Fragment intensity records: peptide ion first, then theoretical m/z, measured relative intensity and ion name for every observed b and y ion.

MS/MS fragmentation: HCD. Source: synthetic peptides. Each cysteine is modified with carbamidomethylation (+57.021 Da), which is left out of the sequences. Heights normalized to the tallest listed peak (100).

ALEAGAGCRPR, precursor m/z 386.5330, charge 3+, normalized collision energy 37
	175.12 / 32 <y1>
	185.13 / 34 <b2>
	214.64 / 2 <y3++>
	272.17 / 63 <y2>
	294.66 / 3 <y4++>
	314.17 / 2 <b3>
	323.17 / 13 <y5++>
	358.68 / 12 <y6++>
	387.20 / 51 <y7++>
	422.71 / 100 <y8++>
	428.27 / 2 <y3>
	487.24 / 66 <y9++>
	543.78 / 5 <y10++>
	588.30 / 2 <y4>
	645.32 / 8 <y5>
	716.36 / 4 <y6>
	773.38 / 9 <y7>
	844.42 / 2 <y8>

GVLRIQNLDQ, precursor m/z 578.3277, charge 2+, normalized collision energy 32
	147.08 / 46 <y1>
	157.10 / 11 <b2>
	262.10 / 35 <y2>
	270.19 / 4 <b5++>
	334.22 / 3 <b6++>
	375.19 / 2 <y3>
	391.24 / 12 <b7++>
	426.28 / 29 <b4>
	447.78 / 6 <b8++>
	489.23 / 2 <y4>
	505.29 / 2 <b9++>
	539.37 / 13 <b5>
	667.42 / 56 <b6>
	781.47 / 90 <b7>
	886.47 / 5 <y7>
	894.55 / 42 <b8>
	999.56 / 9 <y8>
	1009.58 / 100 <b9>

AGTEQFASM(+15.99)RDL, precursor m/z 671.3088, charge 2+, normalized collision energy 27
	129.07 / 4 <b2>
	230.11 / 20 <b3>
	247.13 / 2 <y2>
	359.16 / 26 <b4>
	403.23 / 19 <y3>
	428.21 / 3 <y7++>
	487.21 / 18 <b5>
	492.23 / 8 <y8++>
	548.25 / 8 <b10++>
	550.27 / 18 <y4>
	556.76 / 6 <y9++>
	605.76 / 20 <b11++>
	607.28 / 12 <y10++>
	634.28 / 19 <b6>
	635.79 / 4 <y11++>
	637.30 / 80 <y5>
	705.32 / 11 <b7>
	708.33 / 100 <y6>
	855.40 / 97 <y7>
	983.46 / 57 <y8>
	1095.49 / 3 <b10>
	1112.50 / 14 <y9>
	1213.55 / 2 <y10>
	1270.57 / 2 <y11>

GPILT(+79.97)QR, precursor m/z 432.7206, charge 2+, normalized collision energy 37
	155.08 / 100 <b2>
	175.12 / 38 <y1>
	268.17 / 9 <b3>
	303.18 / 27 <y2>
	404.21 / 4 <y6++>
	597.28 / 3 <y4>
	710.36 / 3 <y5>

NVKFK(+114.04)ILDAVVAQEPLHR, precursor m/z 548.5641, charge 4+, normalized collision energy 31
	175.12 / 18 <y1>
	214.12 / 21 <b2>
	261.66 / 23 <y4++>
	312.18 / 10 <y2>
	317.18 / 6 <y8+++>
	342.21 / 7 <b3>
	366.21 / 5 <b5++>
	390.21 / 7 <y6++>
	425.26 / 7 <y3>
	425.73 / 24 <y7++>
	475.26 / 32 <y8++>
	489.28 / 7 <b4>
	514.30 / 3 <b13+++>
	522.31 / 100 <y4>
	524.80 / 19 <y9++>
	560.32 / 20 <y10++>
	572.33 / 10 <b9++>
	617.83 / 36 <y11++>
	621.86 / 12 <b10++>
	651.36 / 39 <y5>
	660.05 / 11 <y16+++>
	671.40 / 13 <b11++>
	674.37 / 23 <y12++>
	706.92 / 3 <b12++>
	730.91 / 9 <y13++>
	731.42 / 18 <b5>
	779.42 / 40 <y6>
	844.50 / 14 <b6>
	850.45 / 61 <y7>
	949.52 / 38 <y8>
	957.59 / 3 <b7>
	1072.61 / 4 <b8>
	1143.65 / 3 <b9>

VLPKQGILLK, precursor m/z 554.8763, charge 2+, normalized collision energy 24
	147.11 / 3 <y1>
	213.16 / 11 <b2>
	260.20 / 2 <y2>
	448.80 / 100 <y8++>
	505.34 / 6 <y9++>
	543.39 / 1 <y5>
	671.45 / 4 <y6>
	799.54 / 1 <y7>
	849.56 / 1 <b8>
	896.59 / 24 <y8>
	962.64 / 1 <b9>

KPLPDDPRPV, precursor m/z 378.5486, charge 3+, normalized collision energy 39
	118.09 / 2 <y1>
	215.14 / 34 <y2>
	226.15 / 25 <b2>
	234.65 / 13 <y4++>
	339.24 / 62 <b3>
	371.24 / 21 <y3>
	436.29 / 2 <b4>
	468.29 / 100 <y4>
	551.32 / 11 <b5>
	666.35 / 1 <b6>